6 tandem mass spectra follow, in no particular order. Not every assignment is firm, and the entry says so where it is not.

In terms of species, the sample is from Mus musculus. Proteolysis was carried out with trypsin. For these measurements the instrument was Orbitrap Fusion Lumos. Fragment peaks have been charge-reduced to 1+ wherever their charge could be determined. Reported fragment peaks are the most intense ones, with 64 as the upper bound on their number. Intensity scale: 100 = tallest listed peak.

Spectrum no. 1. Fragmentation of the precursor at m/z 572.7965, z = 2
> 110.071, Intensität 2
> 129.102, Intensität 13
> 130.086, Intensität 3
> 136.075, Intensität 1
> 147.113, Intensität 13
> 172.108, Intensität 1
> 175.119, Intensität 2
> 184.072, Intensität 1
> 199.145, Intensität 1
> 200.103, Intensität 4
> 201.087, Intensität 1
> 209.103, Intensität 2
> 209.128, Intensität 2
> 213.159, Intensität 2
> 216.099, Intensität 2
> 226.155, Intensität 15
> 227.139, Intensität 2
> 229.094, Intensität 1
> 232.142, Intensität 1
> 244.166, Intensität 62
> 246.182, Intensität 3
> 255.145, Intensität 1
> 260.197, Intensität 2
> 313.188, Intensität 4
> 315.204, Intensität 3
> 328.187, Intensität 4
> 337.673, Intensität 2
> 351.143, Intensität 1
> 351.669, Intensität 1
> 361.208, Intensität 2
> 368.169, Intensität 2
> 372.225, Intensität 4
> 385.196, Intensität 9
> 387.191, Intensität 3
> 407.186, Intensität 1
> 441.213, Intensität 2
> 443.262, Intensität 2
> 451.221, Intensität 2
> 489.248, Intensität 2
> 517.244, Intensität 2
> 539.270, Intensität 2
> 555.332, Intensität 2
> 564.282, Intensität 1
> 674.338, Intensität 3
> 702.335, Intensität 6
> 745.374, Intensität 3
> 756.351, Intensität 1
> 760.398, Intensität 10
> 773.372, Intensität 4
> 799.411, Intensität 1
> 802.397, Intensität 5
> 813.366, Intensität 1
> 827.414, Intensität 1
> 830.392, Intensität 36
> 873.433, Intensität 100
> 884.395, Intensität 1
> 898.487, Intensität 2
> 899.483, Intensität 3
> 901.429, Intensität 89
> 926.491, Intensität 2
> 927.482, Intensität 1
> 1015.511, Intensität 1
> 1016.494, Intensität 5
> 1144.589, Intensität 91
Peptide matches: {"[Carbamidomethyl]-GNRPGYAGAPK": "fair"}
Measured neutral mass: 1143.578 Da
Peak identities:
mz,ion
147.113,y1
244.166,y2
315.204,y3
372.225,y4
443.262,y5
760.398,y8
229.094,b2
385.196,b3
539.270,b5
702.335,b6
351.669,b6²⁺
773.372,b7
387.191,b7²⁺
830.392,b8
901.429,b9
451.221,b9²⁺
129.102,y1-H2O
130.086,y1-NH3
226.155,y2-H2O
227.139,y2-NH3
899.483,y9-NH3
368.169,b3-NH3
756.351,b7-NH3
813.366,b8-NH3
407.186,b8-NH3²⁺
884.395,b9-NH3
674.338,a6
745.374,a7
802.397,a8
873.433,a9
564.282,precursor-NH3²⁺
1144.589,precursor
200.103,internal AGA
517.244,internal PGYAGA
136.075,immonium Y

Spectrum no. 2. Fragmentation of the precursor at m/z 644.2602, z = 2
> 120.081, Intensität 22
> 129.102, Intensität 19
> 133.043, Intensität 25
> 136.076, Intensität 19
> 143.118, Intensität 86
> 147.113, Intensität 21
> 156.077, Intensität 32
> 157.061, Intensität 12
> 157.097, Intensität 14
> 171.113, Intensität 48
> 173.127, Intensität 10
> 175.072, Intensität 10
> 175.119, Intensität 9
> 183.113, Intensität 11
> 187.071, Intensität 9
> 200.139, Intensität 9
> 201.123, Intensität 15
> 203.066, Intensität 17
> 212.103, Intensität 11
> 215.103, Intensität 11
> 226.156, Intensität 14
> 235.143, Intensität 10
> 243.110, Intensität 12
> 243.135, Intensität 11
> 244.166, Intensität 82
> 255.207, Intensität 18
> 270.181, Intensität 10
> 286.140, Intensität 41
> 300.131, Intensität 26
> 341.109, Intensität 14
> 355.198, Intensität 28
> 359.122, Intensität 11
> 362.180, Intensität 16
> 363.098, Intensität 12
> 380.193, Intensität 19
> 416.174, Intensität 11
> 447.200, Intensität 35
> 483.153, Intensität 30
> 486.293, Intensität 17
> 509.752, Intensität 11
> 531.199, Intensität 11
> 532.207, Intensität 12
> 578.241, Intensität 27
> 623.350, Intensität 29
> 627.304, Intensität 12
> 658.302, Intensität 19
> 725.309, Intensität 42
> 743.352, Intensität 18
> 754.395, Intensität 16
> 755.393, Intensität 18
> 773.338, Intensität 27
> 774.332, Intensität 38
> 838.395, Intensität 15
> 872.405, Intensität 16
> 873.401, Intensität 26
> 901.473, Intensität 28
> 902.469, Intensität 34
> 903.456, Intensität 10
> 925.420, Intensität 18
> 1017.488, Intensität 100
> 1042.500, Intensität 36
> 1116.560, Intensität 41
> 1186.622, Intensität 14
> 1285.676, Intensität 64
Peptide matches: {"SDC[Carbamidomethyl]SLFMFGSH": "firm"}
Precursor mass error: -0.1 ppm
Protein: Ribosome production factor 2 homolog (Rpf2, Q9JJ80)
Protein positions: 85-95
Measured neutral mass: 1286.506 Da
Peak identities:
mz,ion
156.077,y1
243.110,y2
300.131,y3
447.200,y4
578.241,y5
725.309,y6
838.395,y7
925.420,y8
203.066,b2
363.098,b3
175.072,a2
120.081,immonium F
133.043,immonium C(cam)

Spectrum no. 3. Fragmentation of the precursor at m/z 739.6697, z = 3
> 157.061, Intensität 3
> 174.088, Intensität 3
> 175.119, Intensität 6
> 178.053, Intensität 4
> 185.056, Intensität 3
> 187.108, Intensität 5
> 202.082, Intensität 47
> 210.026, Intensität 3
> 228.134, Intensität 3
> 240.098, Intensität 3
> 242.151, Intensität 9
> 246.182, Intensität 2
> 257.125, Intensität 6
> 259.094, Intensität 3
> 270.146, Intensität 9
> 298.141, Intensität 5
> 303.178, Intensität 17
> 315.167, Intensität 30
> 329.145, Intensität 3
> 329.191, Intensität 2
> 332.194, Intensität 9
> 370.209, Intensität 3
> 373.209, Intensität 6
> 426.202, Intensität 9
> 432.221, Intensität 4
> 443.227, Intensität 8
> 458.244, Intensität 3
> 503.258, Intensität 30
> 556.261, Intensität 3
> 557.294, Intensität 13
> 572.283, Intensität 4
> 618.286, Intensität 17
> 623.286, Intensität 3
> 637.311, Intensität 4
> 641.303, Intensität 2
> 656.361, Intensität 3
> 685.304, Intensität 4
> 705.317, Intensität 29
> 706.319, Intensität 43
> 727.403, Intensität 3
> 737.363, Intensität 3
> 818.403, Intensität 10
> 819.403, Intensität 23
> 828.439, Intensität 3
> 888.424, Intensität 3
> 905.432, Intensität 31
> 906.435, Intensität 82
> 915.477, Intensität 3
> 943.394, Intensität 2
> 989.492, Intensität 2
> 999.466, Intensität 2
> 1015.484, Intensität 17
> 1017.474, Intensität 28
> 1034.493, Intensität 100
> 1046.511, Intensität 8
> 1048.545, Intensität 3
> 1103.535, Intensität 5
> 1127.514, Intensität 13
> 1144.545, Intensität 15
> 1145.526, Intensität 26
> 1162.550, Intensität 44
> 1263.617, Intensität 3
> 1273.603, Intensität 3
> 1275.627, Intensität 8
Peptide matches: {"EEPLSEEEPC[Carbamidomethyl]TSTAVPSPEK selected as M+1": "good"}
Protein: Nucleolar protein 58 (Nop58, Q6DFW4)
Protein positions: 505-524
Measured neutral mass: 2215.987 Da (M+1 peak)
Peak identities:
mz,ion
373.209,y3
187.108,y3²⁺
557.294,y5
656.361,y6
727.403,y7
828.439,y8
915.477,y9
458.244,y9²⁺
1273.603,y12
637.311,y12²⁺
259.094,b2
556.261,b5
685.304,b6
943.394,b8
270.146,y5-H2O²⁺

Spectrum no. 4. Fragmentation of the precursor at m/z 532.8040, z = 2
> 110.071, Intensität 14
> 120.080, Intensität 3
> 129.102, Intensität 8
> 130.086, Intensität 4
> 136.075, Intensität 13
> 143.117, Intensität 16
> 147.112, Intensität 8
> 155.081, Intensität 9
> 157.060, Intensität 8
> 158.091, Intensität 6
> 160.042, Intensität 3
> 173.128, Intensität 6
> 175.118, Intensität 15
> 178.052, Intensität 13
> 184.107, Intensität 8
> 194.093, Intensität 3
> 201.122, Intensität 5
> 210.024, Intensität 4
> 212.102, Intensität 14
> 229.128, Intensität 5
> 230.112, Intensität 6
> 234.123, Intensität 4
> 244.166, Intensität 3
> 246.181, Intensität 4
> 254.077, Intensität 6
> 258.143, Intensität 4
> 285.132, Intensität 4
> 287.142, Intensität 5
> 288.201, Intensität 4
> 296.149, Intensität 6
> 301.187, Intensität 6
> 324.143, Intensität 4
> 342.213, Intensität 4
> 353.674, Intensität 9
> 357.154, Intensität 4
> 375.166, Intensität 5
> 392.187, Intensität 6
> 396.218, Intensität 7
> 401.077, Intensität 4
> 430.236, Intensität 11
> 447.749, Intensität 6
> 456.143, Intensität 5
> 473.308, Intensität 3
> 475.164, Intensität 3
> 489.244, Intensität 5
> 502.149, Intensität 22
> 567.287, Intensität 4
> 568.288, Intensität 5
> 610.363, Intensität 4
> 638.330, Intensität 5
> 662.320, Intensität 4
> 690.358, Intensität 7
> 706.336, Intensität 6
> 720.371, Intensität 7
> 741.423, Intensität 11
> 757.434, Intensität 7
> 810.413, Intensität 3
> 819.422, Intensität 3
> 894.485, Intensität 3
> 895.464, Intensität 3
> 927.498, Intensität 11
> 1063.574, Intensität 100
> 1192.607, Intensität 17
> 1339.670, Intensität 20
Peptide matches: {"[Carbamidomethyl]-LHFHNLVK": "fair"}
Measured neutral mass: 1063.593 Da
Peak identities:
mz,ion
147.112,y1
246.181,y2
473.308,y4
610.363,y5
757.434,y6
894.485,y7
447.749,y7²⁺
706.336,b5
353.674,b5²⁺
819.422,b6
129.102,y1-H2O
130.086,y1-NH3
143.117,a1
110.071,immonium H
120.080,immonium F

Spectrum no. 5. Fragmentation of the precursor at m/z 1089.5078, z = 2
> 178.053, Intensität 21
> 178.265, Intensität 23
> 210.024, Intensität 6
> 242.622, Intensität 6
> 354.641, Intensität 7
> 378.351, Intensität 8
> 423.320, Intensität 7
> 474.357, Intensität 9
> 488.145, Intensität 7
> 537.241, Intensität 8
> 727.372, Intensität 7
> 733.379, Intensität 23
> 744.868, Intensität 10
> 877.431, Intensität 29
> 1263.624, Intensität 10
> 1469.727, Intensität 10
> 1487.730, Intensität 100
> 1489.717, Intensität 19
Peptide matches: {"ESEC[Carbamidomethyl]LAPQGSLQGSPVSTDSK selected as M+1": "tentative"}
Measured neutral mass: 2177.001 Da (M+1 peak)
Peak identities:
mz,ion
537.241,y5
733.379,y7
877.431,y9
1487.730,y15
1469.727,y15-H2O
488.145,b4-H2O

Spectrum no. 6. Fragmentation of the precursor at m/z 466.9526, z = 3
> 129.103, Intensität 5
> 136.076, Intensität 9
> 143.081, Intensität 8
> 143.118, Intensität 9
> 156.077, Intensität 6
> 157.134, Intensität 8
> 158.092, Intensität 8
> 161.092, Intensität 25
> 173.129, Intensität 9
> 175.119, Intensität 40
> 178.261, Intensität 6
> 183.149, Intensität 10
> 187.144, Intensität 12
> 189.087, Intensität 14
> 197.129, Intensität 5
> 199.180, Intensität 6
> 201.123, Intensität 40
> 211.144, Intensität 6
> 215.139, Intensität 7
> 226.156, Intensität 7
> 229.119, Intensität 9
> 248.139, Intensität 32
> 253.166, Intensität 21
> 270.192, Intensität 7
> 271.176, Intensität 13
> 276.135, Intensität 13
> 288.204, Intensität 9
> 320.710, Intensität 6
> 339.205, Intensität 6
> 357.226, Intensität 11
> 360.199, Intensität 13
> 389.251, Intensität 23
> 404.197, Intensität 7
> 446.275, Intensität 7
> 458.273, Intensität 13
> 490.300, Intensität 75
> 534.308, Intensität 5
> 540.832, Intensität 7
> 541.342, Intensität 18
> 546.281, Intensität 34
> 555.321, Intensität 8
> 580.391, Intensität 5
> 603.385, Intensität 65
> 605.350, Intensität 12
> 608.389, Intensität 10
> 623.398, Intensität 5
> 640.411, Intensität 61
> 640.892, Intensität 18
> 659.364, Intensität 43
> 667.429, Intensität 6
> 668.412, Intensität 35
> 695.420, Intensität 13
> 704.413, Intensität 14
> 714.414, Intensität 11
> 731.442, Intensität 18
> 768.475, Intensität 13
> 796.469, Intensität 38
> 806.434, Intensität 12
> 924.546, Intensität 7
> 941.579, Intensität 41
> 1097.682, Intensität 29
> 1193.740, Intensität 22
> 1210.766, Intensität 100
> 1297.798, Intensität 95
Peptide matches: {"TSLRPIQITTLR": "firm"}
Precursor mass error: +0.4 ppm
Protein: WD repeat-containing protein 76 (Wdr76, A6PWY4)
Protein positions: 34-45
Measured neutral mass: 1397.836 Da
Peak identities:
mz,ion
175.119,y1
288.204,y2
389.251,y3
490.300,y4
603.385,y5
731.442,y6
941.579,y8
1097.682,y9
1210.766,y10
1297.798,y11
189.087,b2
458.273,b4
555.321,b5
668.412,b6
796.469,b7
158.092,y1-NH3
270.192,y2-H2O
271.176,y2-NH3
714.414,y6-NH3
924.546,y8-NH3
540.832,y9-NH3²⁺
1193.740,y10-NH3
640.892,y11-NH3²⁺
446.275,b8-H2O²⁺
161.092,a2
768.475,a7
173.129,internal SL-CO
183.149,internal PI-CO
187.144,internal IT-CO
197.129,internal IT-H2O
201.123,internal SL
211.144,internal PI
215.139,internal IT
339.205,internal PIQ
357.226,internal SLR